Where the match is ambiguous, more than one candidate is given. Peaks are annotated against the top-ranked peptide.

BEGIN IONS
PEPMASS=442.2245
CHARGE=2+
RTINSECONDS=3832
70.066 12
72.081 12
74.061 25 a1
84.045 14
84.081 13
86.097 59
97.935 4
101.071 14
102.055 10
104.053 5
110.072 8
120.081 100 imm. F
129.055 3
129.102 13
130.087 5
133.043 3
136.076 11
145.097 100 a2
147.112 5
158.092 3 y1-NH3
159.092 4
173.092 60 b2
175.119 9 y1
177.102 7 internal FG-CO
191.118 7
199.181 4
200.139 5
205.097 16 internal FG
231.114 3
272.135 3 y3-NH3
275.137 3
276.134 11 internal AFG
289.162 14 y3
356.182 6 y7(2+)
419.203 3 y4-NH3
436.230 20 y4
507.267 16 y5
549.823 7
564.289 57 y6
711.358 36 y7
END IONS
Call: TAFGAFGGR [0.99]
Mods: none
Elemental formula: C40H58N12O11
Calculated mass: 882.4348 Da
Mass error: -0.4 ppm
Bond coverage: 6 of 8
Source protein: Uncharacterized protein (NEMVEDRAFT_v1g188937, A7SEN0)
Taxon: Nematostella vectensis
Neutral mass: 882.434 Da

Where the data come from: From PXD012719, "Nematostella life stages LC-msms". Species sampled: Nematostella vectensis. For digestion, trypsin was used. Spectra from Q Exactive, fragmentation method HCD.